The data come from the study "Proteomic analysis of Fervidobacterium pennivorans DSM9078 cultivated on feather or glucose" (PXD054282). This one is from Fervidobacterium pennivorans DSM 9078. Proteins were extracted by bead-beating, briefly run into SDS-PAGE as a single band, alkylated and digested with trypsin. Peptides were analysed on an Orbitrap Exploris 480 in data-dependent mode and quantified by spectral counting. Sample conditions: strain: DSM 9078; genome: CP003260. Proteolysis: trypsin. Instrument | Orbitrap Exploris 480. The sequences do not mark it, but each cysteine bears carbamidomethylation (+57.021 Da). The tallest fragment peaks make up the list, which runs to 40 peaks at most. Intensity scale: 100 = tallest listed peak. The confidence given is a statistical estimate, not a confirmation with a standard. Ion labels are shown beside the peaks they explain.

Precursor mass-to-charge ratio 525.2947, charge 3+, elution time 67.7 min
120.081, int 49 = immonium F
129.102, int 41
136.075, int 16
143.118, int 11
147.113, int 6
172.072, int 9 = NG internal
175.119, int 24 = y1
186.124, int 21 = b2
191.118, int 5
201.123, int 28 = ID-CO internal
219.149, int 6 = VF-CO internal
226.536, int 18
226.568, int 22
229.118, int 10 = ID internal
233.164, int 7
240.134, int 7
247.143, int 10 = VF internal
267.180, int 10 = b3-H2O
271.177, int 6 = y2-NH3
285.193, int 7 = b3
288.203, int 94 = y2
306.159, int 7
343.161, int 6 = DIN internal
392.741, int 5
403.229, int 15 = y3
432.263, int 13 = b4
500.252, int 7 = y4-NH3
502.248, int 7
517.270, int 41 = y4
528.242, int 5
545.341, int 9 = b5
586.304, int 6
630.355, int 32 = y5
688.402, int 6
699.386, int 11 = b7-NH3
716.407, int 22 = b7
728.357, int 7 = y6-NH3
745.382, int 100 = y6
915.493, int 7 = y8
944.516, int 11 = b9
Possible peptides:
  GKVFINGIDINDIR [secure]
Mods: none | Molecular formula: C70H116N20O21 | Calculated mass: 1572.8624 Da | Explained intensity: 77% | Backbone bonds with an ion: 12 of 13 | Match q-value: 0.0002 | Neutral mass: 1572.862 Da | Order not shown by the fragments: G1-K2